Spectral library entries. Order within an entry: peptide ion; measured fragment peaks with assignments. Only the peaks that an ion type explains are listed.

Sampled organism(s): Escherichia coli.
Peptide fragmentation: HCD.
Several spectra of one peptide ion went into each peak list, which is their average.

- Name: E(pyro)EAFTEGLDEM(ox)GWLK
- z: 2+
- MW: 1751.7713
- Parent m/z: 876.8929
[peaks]
129.102   2689 <y1-H2O+>,
130.086   1825 <y1-NH3+>,
147.113   4101 <y1+>,
159.092   1963 <Imm-W>,
213.087   3476 <a2+>,
241.082   7736 <b2+>,
242.186   794 <y2-H2O+>,
260.197   5149 <y2+>,
284.124   6006 <a3+>,
288.119   1639 <internal TEG>,
302.150   2849 <internal AFT-H2O>,
312.118   10000 <b3+>,
320.160   1875 <internal AFT>,
431.194   2952 <a4+>,
446.276   3739 <y3+>,
459.189   1503 <b4+>,
503.297   9101 <y4+>,
542.224   2790 <b5-H2O+>,
560.235   2847 <b5+>,
671.261   874 <b6-H2O+>
ID confidence: 99%

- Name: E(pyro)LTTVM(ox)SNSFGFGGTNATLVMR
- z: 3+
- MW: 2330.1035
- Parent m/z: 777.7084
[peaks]
173.128   2312 <internal TV-CO>,
175.118   4221 <y1+>,
197.128   3420 <a2+>,
201.123   2448 <internal TV>,
225.123   1130 <b2+>,
306.158   2771 <y2+>,
326.171   1951 <b3+>,
405.227   2920 <y3+>,
409.207   3896 <b4-H2O+>,
427.218   3103 <b4+>,
508.275   2612 <b5-H2O+>,
518.310   2795 <y4+>,
526.287   2932 <b5+>,
619.358   5352 <y5+>,
690.394   3403 <y6+>,
804.438   4614 <y7+>,
905.483   1919 <y8+>,
962.506   3906 <y9+>,
1001.514   1750 <y10-H2O+>,
1002.510   1792 <y10-NH3+>,
1019.528   10000 <y10+>,
1166.593   1803 <y11+>,
1205.603   1510 <y12-H2O+>,
1223.615   4819 <y12+>,
1370.686   608 <y13+>
ID confidence: 99%

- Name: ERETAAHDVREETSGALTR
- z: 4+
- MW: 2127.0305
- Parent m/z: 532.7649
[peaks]
102.055   1379 <a1+>,
110.072   10000 <Imm-H>,
158.092   1133 <y1-NH3+>,
175.119   4379 <y1+>,
250.154   1449 <y5-H2O++>,
276.168   1986 <y2+>,
389.250   2512 <y3+>,
455.704   1855 <b8++>,
475.224   1246 <b12+++>,
490.916   5746 <y13+++>,
508.906   1680 <b13+++>,
516.247   1645 <b4+>,
517.313   3735 <y5+>,
528.264   3606 <p-H2O++++>,
528.512   3275 <p-NH3++++>,
604.341   2427 <y6+>,
609.825   7279 <y11++>,
630.319   3212 <a6+>,
658.315   7450 <b6+>,
667.340   9117 <y12++>,
705.383   1908 <y7+>,
735.869   3256 <y13++>,
771.384   1200 <y14++>
ID confidence: 99%

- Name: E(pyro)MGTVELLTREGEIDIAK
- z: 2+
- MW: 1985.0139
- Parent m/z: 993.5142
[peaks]
147.113   4832 <y1+>,
200.140   1354 <y2-H2O+>,
201.124   2108 <y2-NH3+>,
218.150   7040 <y2+>,
330.168   1143 <internal TVE>,
331.235   3712 <y3+>,
383.141   2903 <b4-H2O+>,
401.149   3015 <b4+>,
446.264   1812 <y4+>,
482.205   2756 <b5-H2O+>,
500.216   2204 <b5+>,
559.349   998 <y5+>,
601.260   2721 <a6+>,
602.256   1218 <a6+ iso1>,
629.253   2457 <b6+>,
742.347   1187 <b7+>,
745.411   1091 <y7+>,
984.519   1855 <p-H2O++>,
985.005   1312 <p-NH3++>,
1112.581   1081 <b10+>,
1113.586   1116 <y10-H2O+>,
1131.605   1170 <y10+>,
1241.629   1405 <b11+>,
1244.685   1626 <y11+>,
1357.765   1210 <y12+>,
1427.689   3158 <b13+>,
1486.818   1195 <y13+>,
1540.766   1611 <b14+>,
1655.796   10000 <b15+>,
1768.897   2371 <b16+>,
1839.936   2369 <b17+>
ID confidence: 99%

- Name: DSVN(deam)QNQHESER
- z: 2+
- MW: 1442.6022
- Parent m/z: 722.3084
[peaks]
110.071   1096 <Imm-H>,
158.094   873 <y1-NH3+>,
175.118   2256 <y1+>,
203.066   2606 <b2+>,
284.124   3257 <b3-H2O+>,
343.163   1017 <internal VN(deam)Q>,
391.193   2864 <y3+>,
450.203   1145 <y7++>,
505.227   2321 <y8-H2O++>,
505.718   3673 <y8-NH3++>,
514.230   2839 <y8++>,
520.234   2519 <y4+>,
563.231   1767 <y9-NH3++>,
571.744   10000 <y9++>,
612.769   1667 <y10-NH3++>,
621.273   3658 <y10++>,
657.292   4258 <y5+>,
664.794   4832 <y11++>,
713.305   2116 <p-H2O++>,
713.797   3686 <p-NH3++>,
714.287   1309 <p-NH3++ iso1>,
785.354   1271 <y6+>,
899.406   4396 <y7+>,
1142.479   7673 <y9+>,
1143.469   2791 <y9+ iso1>
ID confidence: 99%